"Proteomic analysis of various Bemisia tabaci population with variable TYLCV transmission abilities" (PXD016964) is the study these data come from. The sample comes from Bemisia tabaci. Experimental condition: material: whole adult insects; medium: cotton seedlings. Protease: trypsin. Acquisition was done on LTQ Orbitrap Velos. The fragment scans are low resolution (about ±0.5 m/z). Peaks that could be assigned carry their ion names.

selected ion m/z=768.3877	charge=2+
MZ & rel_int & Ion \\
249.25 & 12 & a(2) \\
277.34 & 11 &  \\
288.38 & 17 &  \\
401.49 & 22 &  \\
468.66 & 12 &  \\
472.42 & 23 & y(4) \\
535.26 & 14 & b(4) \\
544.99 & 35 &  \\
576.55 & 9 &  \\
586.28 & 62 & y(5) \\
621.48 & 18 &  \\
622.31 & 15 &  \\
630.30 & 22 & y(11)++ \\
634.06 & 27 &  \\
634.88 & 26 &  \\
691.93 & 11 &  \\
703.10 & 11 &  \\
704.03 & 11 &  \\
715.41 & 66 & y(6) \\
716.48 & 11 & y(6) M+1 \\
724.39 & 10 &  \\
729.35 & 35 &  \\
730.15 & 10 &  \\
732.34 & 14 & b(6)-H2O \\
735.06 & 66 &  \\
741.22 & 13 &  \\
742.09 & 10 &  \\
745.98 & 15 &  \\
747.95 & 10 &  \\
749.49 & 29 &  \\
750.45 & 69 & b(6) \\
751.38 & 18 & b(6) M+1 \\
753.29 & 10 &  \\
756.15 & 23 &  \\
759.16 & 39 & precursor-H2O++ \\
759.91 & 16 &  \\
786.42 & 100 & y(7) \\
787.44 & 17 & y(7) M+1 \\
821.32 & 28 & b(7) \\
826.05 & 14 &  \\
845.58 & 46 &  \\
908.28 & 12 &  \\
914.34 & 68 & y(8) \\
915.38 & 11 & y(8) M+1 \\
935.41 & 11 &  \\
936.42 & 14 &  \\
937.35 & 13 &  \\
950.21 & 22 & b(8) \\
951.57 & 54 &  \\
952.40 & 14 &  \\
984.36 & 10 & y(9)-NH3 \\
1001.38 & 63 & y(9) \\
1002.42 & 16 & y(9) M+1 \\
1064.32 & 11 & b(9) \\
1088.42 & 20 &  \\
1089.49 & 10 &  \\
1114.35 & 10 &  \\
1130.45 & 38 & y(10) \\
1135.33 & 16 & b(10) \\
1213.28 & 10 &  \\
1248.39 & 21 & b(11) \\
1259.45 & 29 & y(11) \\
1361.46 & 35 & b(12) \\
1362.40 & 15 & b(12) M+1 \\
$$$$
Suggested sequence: LYEESQAENALLR
Probability correct: 99%
Modified residues: none; Calculated mass: 1534.7627 Da; Precursor mass error: -1.2 ppm; Matched intensity: 55%; Species: Bemisia tabaci; Measured neutral mass: 1534.761 Da